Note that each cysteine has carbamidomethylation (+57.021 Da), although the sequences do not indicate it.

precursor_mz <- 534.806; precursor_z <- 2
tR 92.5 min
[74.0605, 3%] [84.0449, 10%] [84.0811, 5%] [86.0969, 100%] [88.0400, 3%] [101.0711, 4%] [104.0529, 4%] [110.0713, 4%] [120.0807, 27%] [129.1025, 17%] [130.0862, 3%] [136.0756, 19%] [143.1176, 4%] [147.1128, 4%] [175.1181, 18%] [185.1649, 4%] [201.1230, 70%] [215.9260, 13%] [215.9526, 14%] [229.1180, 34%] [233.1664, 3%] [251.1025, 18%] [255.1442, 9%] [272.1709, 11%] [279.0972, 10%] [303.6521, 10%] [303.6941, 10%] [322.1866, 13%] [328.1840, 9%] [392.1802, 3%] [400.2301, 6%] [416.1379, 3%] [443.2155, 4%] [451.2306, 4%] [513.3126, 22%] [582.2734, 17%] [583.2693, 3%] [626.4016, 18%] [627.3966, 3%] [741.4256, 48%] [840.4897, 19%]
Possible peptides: {"DLVDLLQPR": "99%"}
Mods: none
Intensity explained: 64%
Cleavages seen: 7 of 8
Protein: NADPH-dependent 7-cyano-7-deazaguanine reductase (queF, Q8DUL0)
Species: Streptococcus mutans
Precursor neutral mass: 1067.597 Da
Stretches of unproven order: D1-L2
Identified fragments:
[74.0605, 3%][none] [84.0449, 10%][Q-NH3 immonium] [84.0811, 5%][none] [86.0969, 100%][L/I immonium] [88.0400, 3%][a_1] [101.0711, 4%][Q immonium] [104.0529, 4%][none] [110.0713, 4%][none] [120.0807, 27%][none] [129.1025, 17%][none] [130.0862, 3%][none] [136.0756, 19%][none] [143.1176, 4%][none] [147.1128, 4%][none] [175.1181, 18%][y_1] [185.1649, 4%][none] [201.1230, 70%][a_2] [215.9260, 13%][none] [215.9526, 14%][none] [229.1180, 34%][b_2] [233.1664, 3%][none] [251.1025, 18%][none] [255.1442, 9%][y_2-NH3] [272.1709, 11%][y_2] [279.0972, 10%][none] [303.6521, 10%][none] [303.6941, 10%][none] [322.1866, 13%][none] [328.1840, 9%][b_3] [392.1802, 3%][none] [400.2301, 6%][y_3] [416.1379, 3%][none] [443.2155, 4%][b_4] [451.2306, 4%][none] [513.3126, 22%][y_4] [582.2734, 17%][none] [583.2693, 3%][none] [626.4016, 18%][y_5] [627.3966, 3%][none] [741.4256, 48%][y_6] [840.4897, 19%][y_7]

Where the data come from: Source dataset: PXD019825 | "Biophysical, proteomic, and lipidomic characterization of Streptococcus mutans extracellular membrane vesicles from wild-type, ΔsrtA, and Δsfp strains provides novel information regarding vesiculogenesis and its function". This sample is of Streptococcus mutans serotype C origin. The sample: material: cytoplasmic membrane; medium: Terleckyj defined medium; genotype: wild type. Proteins were proteolysed with trypsin. The mass spectrometer used for acquisition was Q Exactive HF.